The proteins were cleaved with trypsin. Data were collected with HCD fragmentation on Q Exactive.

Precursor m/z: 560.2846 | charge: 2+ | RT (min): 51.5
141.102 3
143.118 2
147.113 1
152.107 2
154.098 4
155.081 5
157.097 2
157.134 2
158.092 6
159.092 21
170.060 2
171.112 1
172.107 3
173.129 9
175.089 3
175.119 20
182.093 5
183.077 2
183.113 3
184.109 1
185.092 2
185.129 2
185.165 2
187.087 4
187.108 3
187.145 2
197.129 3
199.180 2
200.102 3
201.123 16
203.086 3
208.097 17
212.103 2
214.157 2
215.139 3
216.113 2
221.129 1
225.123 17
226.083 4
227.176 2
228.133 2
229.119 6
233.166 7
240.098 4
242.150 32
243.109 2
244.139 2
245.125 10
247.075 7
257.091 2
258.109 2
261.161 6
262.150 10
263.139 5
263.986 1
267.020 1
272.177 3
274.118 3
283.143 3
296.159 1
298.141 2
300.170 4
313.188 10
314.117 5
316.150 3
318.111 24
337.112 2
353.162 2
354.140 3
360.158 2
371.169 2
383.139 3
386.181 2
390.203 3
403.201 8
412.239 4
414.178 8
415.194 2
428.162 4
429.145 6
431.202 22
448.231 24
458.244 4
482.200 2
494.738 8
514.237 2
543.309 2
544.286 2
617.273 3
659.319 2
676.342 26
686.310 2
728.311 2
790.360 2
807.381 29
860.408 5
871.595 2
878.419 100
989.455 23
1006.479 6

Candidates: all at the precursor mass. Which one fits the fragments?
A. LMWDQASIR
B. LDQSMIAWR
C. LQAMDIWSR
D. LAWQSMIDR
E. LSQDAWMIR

Choose C, LQAMDIWSR. For the b and y ions, the match counts are 2 for A, 3 for B, 9 for C, 3 for D and 3 for E.

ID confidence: very strong
Annotation: 158.09 is y1-NH3; 159.09 is W immonium; 172.11 is internal-QA-CO; 175.09 is internal-AM-CO; 175.12 is y1; 200.10 is internal-QA; 201.12 is internal-DI-CO; 203.09 is internal-AM; 214.16 is a2; 225.12 is b2-NH3; 229.12 is internal-DI; 242.15 is b2; 244.14 is y2-H2O; 245.13 is y2-NH3; 247.08 is internal-MD; 262.15 is y2; 272.18 is internal-IW-CO; 274.12 is internal-WS; 296.16 is b3-NH3; 300.17 is internal-IW; 313.19 is b3; 318.11 is internal-AMD; 360.16 is internal-MDI; 431.20 is y3-NH3; 448.23 is y3; 494.74 is y8-H2O++; 543.31 is y4-H2O; 544.29 is y4-NH3; 659.32 is y5-NH3; 676.34 is y5; 790.36 is y6-NH3; 807.38 is y6; 860.41 is y7-H2O; 878.42 is y7; 989.46 is y8-NH3; 1006.48 is y8